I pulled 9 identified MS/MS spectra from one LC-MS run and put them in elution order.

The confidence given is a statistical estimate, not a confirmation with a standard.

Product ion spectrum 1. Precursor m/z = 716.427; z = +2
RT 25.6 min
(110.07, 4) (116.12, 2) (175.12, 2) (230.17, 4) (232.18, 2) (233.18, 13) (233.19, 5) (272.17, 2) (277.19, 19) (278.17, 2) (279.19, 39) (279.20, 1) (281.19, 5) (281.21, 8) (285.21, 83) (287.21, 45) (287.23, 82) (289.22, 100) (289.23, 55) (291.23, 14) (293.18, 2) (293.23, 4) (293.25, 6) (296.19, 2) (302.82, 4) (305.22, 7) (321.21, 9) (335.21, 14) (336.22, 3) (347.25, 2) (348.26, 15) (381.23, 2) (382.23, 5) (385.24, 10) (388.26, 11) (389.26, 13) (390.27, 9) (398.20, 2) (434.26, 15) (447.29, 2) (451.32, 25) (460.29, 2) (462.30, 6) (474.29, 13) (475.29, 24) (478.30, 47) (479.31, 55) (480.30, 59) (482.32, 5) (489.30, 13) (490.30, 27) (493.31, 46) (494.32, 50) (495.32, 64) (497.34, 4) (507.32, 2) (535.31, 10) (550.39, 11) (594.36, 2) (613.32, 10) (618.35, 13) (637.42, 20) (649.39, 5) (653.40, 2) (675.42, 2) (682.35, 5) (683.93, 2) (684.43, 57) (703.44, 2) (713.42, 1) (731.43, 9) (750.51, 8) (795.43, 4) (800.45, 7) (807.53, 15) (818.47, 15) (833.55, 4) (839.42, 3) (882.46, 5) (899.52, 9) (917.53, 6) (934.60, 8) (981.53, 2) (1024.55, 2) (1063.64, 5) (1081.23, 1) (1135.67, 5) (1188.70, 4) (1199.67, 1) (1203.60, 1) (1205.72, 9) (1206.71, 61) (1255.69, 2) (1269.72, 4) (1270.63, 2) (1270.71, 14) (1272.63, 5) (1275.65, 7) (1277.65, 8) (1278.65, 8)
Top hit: [TMTpro]-ETM[Oxidation]LSVK[TMTpro] - 90%
Modifications: a TMTpro tag on the N-terminus, oxidation on M3 and a TMTpro tag on K7 | Formula: C50[13C]14H112N10[15N]4O19S | Calculated monoisotopic mass: 1430.8300 Da | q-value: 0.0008 | Precursor neutral mass: 1430.839 Da
Annotation: 451.32 y(1) +K[TMTpro], 550.39 y(2) +V, 637.42 y(3) +S, 750.51 y(4) +L, 434.26 b(1) +[TMTpro]-E, 535.31 b(2) +T, 682.35 b(3) +M[Oxidation], 795.43 b(4) +L, 882.46 b(5) +S, 981.53 b(6) +V, 833.55 y(5)-CH4SO, 934.60 y(6)-CH4SO, 618.35 b(3)-CH4SO, 731.43 b(4)-CH4SO, 818.47 b(5)-CH4SO, 917.53 b(6)-CH4SO, 507.32 a(2), 684.43 precursor-CH4SO(2+), 305.22 tag ion

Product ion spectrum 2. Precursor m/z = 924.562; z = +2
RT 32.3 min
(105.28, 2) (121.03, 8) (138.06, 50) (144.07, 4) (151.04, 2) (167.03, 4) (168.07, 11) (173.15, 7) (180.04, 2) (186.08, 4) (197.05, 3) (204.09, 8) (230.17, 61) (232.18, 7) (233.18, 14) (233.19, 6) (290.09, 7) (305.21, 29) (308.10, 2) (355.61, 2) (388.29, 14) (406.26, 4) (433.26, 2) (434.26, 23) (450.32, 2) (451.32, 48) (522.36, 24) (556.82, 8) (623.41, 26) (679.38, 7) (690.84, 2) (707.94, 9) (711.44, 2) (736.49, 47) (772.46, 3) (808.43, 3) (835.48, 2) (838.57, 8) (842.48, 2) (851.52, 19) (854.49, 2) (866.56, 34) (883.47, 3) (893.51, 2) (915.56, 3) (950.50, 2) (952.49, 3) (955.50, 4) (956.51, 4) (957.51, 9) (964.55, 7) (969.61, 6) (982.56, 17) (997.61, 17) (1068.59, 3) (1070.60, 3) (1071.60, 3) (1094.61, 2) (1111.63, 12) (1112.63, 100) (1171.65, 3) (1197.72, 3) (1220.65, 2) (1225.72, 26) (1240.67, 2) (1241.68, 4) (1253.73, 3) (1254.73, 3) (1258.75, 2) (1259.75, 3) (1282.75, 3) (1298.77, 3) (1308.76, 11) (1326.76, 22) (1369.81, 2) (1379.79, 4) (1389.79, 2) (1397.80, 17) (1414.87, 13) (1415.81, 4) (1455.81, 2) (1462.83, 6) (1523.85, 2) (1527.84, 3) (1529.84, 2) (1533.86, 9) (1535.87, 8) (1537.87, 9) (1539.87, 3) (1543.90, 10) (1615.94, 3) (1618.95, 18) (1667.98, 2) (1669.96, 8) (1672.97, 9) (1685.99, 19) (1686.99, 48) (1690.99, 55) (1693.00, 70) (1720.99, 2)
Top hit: [TMTpro]-EK[TMTpro]MDLTAK[TMTpro] - 99%
Modifications: a TMTpro tag on the N-terminus, a TMTpro tag on K2 and a TMTpro tag on K8 | Formula: C63[13C]21H145N13[15N]6O23S | Calculated monoisotopic mass: 1847.1008 Da | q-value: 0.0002 | Precursor neutral mass: 1847.109 Da
Annotation: 451.32 y(1) +K[TMTpro], 522.36 y(2) +A, 623.41 y(3) +T, 736.49 y(4) +L, 851.52 y(5) +D, 982.56 y(6) +M, 1414.87 y(7) +K[TMTpro], 707.94 y(7)(2+), 434.26 b(1) +[TMTpro]-E, 866.56 b(2) +K[TMTpro], 997.61 b(3) +M, 1112.63 b(4) +D, 556.82 b(4)(2+), 1225.72 b(5) +L, 1326.76 b(6) +T, 1397.80 b(7) +A, 964.55 y(6)-H2O, 1094.61 b(4)-H2O, 1308.76 b(6)-H2O, 1379.79 b(7)-H2O, 406.26 a(1), 838.57 a(2), 969.61 a(3), 1197.72 a(5), 1298.77 a(6), 1369.81 a(7), 915.56 precursor-H2O(2+), 679.38 int K[TMTpro]MD, 305.21 tag ion

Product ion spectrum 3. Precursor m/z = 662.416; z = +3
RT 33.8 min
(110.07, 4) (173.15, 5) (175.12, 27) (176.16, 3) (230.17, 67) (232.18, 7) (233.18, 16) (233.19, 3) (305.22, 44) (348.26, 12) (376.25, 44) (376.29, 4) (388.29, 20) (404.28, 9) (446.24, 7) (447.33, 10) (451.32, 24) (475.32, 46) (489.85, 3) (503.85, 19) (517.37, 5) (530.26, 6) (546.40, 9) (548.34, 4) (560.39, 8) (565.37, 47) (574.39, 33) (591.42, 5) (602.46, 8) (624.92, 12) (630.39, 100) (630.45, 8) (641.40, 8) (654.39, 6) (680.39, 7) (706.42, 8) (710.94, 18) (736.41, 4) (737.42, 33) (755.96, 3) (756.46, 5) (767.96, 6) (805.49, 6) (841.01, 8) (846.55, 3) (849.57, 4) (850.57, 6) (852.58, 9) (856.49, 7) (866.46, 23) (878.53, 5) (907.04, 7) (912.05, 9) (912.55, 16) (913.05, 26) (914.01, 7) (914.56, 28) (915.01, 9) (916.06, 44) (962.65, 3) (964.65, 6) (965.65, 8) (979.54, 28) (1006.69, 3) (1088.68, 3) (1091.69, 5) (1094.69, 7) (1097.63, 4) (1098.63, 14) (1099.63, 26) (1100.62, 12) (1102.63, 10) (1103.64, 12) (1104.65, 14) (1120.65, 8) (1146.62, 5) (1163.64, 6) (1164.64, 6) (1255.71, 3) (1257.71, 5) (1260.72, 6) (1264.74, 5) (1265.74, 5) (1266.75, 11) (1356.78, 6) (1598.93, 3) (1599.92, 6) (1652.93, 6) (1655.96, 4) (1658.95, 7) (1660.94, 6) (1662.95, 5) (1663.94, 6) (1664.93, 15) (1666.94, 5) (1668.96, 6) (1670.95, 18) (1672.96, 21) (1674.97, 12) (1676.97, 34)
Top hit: [TMTpro]-AVVK[TMTpro]LEGDNK[TMTpro] - 99%
Modifications: a TMTpro tag on the N-terminus, a TMTpro tag on K4 and a TMTpro tag on K10 | Formula: C70[13C]21H156N16[15N]6O25 | Calculated monoisotopic mass: 1984.2139 Da | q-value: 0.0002 | Precursor neutral mass: 1984.226 Da
Annotation: 451.32 y(1) +K[TMTpro], 565.37 y(2) +N, 680.39 y(3) +D, 737.42 y(4) +G, 866.46 y(5) +E, 979.54 y(6) +L, 706.42 y(7)(2+) +K[TMTpro], 755.96 y(8)(2+) +V, 805.49 y(9)(2+) +V, 376.25 b(1) +[TMTpro]-A, 475.32 b(2) +V, 574.39 b(3) +V, 1006.69 b(4) +K[TMTpro], 503.85 b(4)(2+), 560.39 b(5)(2+) +L, 624.92 b(6)(2+) +E, 710.94 b(8)(2+) +GD, 767.96 b(9)(2+) +N, 548.34 y(2)-NH3, 348.26 a(1), 447.33 a(2), 546.40 a(3), 305.22 tag ion, 756.46 y(8)(2+) isotope

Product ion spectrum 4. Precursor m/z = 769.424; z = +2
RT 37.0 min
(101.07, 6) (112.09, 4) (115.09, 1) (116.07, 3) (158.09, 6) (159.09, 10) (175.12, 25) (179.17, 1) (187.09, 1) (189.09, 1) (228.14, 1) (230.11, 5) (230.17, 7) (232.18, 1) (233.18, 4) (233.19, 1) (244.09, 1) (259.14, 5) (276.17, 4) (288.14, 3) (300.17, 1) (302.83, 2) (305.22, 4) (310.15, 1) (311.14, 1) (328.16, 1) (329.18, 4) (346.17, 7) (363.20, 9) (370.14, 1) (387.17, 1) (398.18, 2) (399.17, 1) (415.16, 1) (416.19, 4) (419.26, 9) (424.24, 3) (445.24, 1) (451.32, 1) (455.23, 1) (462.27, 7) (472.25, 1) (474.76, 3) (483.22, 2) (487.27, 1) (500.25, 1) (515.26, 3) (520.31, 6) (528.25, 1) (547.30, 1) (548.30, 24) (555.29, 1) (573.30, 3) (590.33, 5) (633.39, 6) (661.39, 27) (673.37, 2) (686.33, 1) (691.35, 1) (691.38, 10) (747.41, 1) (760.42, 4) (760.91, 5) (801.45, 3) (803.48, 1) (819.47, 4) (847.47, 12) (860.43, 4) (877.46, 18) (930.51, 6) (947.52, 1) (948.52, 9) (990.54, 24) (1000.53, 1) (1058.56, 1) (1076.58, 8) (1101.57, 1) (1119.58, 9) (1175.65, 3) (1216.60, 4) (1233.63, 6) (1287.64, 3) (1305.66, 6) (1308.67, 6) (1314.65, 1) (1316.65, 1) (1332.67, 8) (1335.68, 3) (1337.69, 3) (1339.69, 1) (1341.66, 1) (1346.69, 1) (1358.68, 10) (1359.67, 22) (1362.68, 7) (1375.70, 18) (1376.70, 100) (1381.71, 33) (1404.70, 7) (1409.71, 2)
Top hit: [TMTpro]-NEIWTQVSTR - 99%
Modifications: a TMTpro tag on the N-terminus | Formula: C61[13C]7H109N17[15N]2O21 | Calculated monoisotopic mass: 1536.8221 Da | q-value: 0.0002 | Precursor neutral mass: 1536.833 Da
Annotation: 175.12 y(1) +R, 276.17 y(2) +T, 363.20 y(3) +S, 462.27 y(4) +V, 590.33 y(5) +Q, 691.38 y(6) +T, 877.46 y(7) +W, 990.54 y(8) +I, 1119.58 y(9) +E, 419.26 b(1) +[TMTpro]-N, 548.30 b(2) +E, 661.39 b(3) +I, 847.47 b(4) +W, 948.52 b(5) +T, 1076.58 b(6) +Q, 1175.65 b(7) +V, 158.09 y(1)-NH3, 259.14 y(2)-NH3, 346.17 y(3)-NH3, 445.24 y(4)-NH3, 573.30 y(5)-NH3, 673.37 y(6)-H2O, 860.43 y(7)-NH3, 1101.57 y(9)-H2O, 930.51 b(5)-H2O, 1058.56 b(6)-H2O, 1346.69 b(9)-NH3, 520.31 a(2), 633.39 a(3), 819.47 a(4), 760.42 precursor-H2O(2+), 760.91 precursor-NH3(2+), 189.09 int ST, 228.14 int QV, 230.11 int TQ, 288.14 int WT, 300.17 int IW, 329.18 int TQV, 398.18 int WTQ-H2O, 416.19 int WTQ, 515.26 int WTQV, 101.07 Imm-Q, 112.09 Imm-R-NH3, 159.09 Imm-W, 305.22 tag ion

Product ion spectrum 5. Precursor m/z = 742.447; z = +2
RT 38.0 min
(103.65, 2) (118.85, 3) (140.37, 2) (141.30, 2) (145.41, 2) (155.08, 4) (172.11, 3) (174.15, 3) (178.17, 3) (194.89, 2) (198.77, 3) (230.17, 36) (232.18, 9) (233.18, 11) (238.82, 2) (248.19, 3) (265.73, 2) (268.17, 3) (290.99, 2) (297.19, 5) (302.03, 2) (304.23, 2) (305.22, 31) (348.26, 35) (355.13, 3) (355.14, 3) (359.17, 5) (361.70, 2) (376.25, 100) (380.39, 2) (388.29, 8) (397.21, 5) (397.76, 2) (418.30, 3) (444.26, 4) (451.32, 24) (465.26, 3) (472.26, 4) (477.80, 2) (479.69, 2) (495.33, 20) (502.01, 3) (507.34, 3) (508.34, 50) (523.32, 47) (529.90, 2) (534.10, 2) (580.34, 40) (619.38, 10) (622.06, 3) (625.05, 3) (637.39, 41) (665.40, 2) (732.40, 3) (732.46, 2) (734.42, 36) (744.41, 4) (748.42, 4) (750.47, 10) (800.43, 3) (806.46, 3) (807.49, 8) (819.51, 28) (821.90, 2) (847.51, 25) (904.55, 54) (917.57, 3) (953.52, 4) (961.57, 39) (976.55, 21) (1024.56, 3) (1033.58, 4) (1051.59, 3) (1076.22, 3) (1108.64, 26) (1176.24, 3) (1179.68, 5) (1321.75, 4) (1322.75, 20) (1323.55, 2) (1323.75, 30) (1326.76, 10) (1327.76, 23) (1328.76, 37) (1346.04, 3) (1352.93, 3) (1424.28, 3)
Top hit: [TMTpro]-AFGPGIEGK[TMTpro] - 99%
Modifications: a TMTpro tag on the N-terminus and a TMTpro tag on K9 | Formula: C56[13C]14H112N12[15N]4O18 | Calculated monoisotopic mass: 1482.8692 Da | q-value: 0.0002 | Precursor neutral mass: 1482.879 Da
Annotation: 451.32 y(1) +K[TMTpro], 508.34 y(2) +G, 637.39 y(3) +E, 750.47 y(4) +I, 807.49 y(5) +G, 904.55 y(6) +P, 961.57 y(7) +G, 1108.64 y(8) +F, 376.25 b(1) +[TMTpro]-A, 523.32 b(2) +F, 580.34 b(3) +G, 734.42 b(5) +PG, 847.51 b(6) +I, 976.55 b(7) +E, 1033.58 b(8) +G, 619.38 y(3)-H2O, 732.46 y(4)-H2O, 444.26 y(6)-NH3(2+), 348.26 a(1), 495.33 a(2), 819.51 a(6), 155.08 int GP, 268.17 int PGI, 359.17 int FGPG, 397.21 int PGIE, 305.22 tag ion

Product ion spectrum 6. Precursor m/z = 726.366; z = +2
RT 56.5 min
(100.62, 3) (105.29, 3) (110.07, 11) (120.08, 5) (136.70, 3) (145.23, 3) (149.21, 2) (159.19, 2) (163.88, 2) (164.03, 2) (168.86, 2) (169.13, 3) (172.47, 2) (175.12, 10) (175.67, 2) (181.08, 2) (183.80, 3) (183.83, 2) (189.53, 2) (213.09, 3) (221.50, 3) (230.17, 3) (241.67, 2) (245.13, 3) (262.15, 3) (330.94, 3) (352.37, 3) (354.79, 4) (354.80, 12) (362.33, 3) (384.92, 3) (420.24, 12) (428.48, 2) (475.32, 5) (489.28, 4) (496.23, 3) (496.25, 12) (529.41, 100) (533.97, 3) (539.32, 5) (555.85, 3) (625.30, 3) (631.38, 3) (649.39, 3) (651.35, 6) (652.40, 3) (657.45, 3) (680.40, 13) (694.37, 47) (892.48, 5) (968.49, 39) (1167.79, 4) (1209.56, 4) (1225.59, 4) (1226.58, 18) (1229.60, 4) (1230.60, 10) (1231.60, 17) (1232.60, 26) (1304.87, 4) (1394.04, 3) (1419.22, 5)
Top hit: [TMTpro]-DFLM[Oxidation]EFSSR - 90%
Modifications: a TMTpro tag on the N-terminus and oxidation on M4 | Formula: C58[13C]7H99N13[15N]2O20S | Calculated monoisotopic mass: 1450.7087 Da | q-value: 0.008 | Precursor neutral mass: 1450.717 Da
Annotation: 175.12 y(1) +R, 262.15 y(2) +S, 496.25 y(4) +FS, 625.30 y(5) +E, 420.24 b(1) +[TMTpro]-D, 680.40 b(3) +FL, 245.13 y(2)-NH3, 968.49 y(8)-CH4SO, 892.48 b(5)-CH4SO, 539.32 a(2), 652.40 a(3), 694.37 precursor-CH4SO(2+), 120.08 Imm-F

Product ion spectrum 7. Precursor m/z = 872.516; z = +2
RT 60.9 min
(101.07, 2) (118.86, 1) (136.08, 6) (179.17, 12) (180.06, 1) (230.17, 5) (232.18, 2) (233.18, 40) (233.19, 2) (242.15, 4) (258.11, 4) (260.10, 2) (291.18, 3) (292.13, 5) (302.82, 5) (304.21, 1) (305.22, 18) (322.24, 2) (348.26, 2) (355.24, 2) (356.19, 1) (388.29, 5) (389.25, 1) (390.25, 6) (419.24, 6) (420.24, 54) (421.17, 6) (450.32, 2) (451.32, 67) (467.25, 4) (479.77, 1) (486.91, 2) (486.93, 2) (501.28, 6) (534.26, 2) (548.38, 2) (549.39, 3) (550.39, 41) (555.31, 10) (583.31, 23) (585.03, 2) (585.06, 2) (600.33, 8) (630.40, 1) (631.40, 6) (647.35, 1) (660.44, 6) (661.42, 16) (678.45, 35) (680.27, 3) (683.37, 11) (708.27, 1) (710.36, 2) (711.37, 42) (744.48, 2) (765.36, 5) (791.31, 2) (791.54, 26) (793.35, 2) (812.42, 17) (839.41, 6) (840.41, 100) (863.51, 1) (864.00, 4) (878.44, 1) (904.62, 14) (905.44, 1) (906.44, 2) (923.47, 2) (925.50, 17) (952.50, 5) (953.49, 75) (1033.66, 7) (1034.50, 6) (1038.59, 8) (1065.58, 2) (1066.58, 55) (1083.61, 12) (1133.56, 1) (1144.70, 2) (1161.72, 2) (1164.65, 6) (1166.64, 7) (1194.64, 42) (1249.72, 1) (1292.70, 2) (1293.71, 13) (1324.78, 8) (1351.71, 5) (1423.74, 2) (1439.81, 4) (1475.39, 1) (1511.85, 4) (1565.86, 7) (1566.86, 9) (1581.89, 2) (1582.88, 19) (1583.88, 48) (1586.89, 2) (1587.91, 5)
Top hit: [TMTpro]-DYQELLQVK[TMTpro] - 99%
Modifications: a TMTpro tag on the N-terminus and a TMTpro tag on K9 | Formula: C67[13C]14H132N14[15N]4O23 | Calculated monoisotopic mass: 1743.0064 Da | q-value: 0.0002 | Precursor neutral mass: 1743.017 Da
Annotation: 451.32 y(1) +K[TMTpro], 550.39 y(2) +V, 678.45 y(3) +Q, 791.54 y(4) +L, 904.62 y(5) +L, 1033.66 y(6) +E, 1161.72 y(7) +Q, 1324.78 y(8) +Y, 420.24 b(1) +[TMTpro]-D, 583.31 b(2) +Y, 711.37 b(3) +Q, 840.41 b(4) +E, 953.49 b(5) +L, 1066.58 b(6) +L, 1194.64 b(7) +Q, 1293.71 b(8) +V, 660.44 y(3)-H2O, 661.42 y(3)-NH3, 1144.70 y(7)-NH3, 555.31 a(2), 683.37 a(3), 812.42 a(4), 925.50 a(5), 1038.59 a(6), 1166.64 a(7), 863.51 precursor-H2O(2+), 864.00 precursor-NH3(2+), 242.15 int LQ, 258.11 int QE, 292.13 int YQ, 355.24 int LLQ, 421.17 int YQE, 534.26 int YQEL, 101.07 Imm-Q, 136.08 Imm-Y, 305.22 tag ion

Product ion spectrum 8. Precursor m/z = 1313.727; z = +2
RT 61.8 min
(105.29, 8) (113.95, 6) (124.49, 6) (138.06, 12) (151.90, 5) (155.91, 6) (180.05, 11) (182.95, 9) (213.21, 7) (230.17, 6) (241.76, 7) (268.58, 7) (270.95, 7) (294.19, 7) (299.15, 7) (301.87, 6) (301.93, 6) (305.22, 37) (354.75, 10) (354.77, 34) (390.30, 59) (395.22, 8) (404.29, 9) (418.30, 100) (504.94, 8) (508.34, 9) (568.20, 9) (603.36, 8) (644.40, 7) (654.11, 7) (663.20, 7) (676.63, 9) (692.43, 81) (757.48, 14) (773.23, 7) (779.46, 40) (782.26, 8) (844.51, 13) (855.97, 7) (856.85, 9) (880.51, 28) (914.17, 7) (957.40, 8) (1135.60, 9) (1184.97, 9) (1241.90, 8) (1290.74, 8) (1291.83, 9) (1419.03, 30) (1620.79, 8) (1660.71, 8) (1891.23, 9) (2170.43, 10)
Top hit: [TMTpro]-IPEISIQDM[Oxidation]TAQVTSPSGK[TMTpro] - 90%
Modifications: a TMTpro tag on the N-terminus, oxidation on M9 and a TMTpro tag on K19 | Formula: C101[13C]14H194N24[15N]4O38S | Calculated monoisotopic mass: 2625.4181 Da | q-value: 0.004 | Precursor neutral mass: 2625.439 Da
Annotation: 508.34 y(2) +GK[TMTpro], 692.43 y(4) +PS, 779.46 y(5) +S, 880.51 y(6) +T, 418.30 b(1) +[TMTpro]-I, 644.40 b(3) +PE, 757.48 b(4) +I, 844.51 b(5) +S, 390.30 a(1), 305.22 tag ion

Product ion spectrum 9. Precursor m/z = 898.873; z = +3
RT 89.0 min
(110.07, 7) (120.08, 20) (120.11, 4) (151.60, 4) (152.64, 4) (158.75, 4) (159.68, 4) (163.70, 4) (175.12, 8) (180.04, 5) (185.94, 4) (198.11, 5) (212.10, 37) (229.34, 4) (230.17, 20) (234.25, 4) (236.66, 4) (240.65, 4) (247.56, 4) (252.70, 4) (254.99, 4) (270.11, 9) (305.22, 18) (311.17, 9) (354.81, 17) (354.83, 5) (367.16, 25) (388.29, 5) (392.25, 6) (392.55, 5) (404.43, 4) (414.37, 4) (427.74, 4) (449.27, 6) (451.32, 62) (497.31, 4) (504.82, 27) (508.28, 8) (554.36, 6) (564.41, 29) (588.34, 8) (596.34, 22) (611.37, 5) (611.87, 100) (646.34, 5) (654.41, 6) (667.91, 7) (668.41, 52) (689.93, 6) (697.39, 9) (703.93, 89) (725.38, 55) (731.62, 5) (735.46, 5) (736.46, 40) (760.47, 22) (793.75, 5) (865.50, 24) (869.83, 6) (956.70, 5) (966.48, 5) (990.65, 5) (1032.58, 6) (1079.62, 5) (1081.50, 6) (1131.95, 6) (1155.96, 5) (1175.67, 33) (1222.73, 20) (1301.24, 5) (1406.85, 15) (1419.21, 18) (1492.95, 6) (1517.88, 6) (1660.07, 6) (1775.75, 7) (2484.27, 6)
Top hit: [TMTpro]-VK[TMTpro]GDVDLALPNVEGDLK[TMTpro] - 99%
Modifications: a TMTpro tag on the N-terminus, a TMTpro tag on K2 and a TMTpro tag on K17 | Formula: C102[13C]21H207N23[15N]6O36 | Calculated monoisotopic mass: 2693.5785 Da | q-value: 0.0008 | Precursor neutral mass: 2693.597 Da
Annotation: 451.32 y(1) +K[TMTpro], 564.41 y(2) +L, 736.46 y(4) +GD, 865.50 y(5) +E, 1175.67 y(8) +PNV, 588.34 y(8)(2+), 504.82 b(4)(2+), 554.36 b(5)(2+) +V, 1222.73 b(6) +D, 611.87 b(6)(2+), 668.41 b(7)(2+) +L, 1406.85 b(8) +A, 703.93 b(8)(2+), 760.47 b(9)(2+) +L, 212.10 int PN, 311.17 int PNV, 305.22 tag ion

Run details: Species of origin: Mus musculus. Conditions of this sample: run type: fraction series; material: white adipose tissue; fraction: basic pH reverse phase fraction 34. The digesting enzyme was trypsin. Fragment spectra were generated by HCD and measured on Q Exactive HF.